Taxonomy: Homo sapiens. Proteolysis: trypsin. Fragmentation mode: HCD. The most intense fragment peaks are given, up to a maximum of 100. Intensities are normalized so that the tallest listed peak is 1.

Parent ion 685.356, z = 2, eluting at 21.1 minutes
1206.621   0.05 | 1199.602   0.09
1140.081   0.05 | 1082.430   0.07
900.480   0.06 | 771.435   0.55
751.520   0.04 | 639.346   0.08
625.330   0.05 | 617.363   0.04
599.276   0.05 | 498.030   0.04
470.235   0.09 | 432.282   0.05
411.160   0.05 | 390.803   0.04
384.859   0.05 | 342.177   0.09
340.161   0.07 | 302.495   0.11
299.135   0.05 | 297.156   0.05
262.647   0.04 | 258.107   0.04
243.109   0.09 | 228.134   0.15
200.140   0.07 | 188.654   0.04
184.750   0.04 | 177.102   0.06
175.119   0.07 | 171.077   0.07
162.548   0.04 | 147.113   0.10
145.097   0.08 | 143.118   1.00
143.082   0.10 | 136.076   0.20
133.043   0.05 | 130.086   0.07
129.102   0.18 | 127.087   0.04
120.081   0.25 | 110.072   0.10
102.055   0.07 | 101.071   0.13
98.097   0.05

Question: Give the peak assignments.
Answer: y1 +K 147.113; y4 +TAL 432.282; y6 +GQ 617.363; y8 +PG 771.435; y9 +E 900.480; y12 +GNQ 1199.602; b2 +[Carbamidomethyl]-LG 228.134; b3 +N 342.177; b4 +Q 470.235; b5 +E 599.276; y1-H2O 129.102; y1-NH3 130.086; a1 143.118; a2 200.140; NQ internal 243.109; QE internal 258.107; PGGQ internal 340.161; imm Q 101.071; imm E 102.055

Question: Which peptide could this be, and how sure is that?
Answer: [Carbamidomethyl]-LGNQEPGGQTALK
Match probability: 0.85
Other contenders: -

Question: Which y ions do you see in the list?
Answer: y1, y4, y6, y8, y9 and y12.

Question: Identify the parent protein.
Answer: Alpha-2-antiplasmin (SERPINF2, P08697), residues 52 to 64.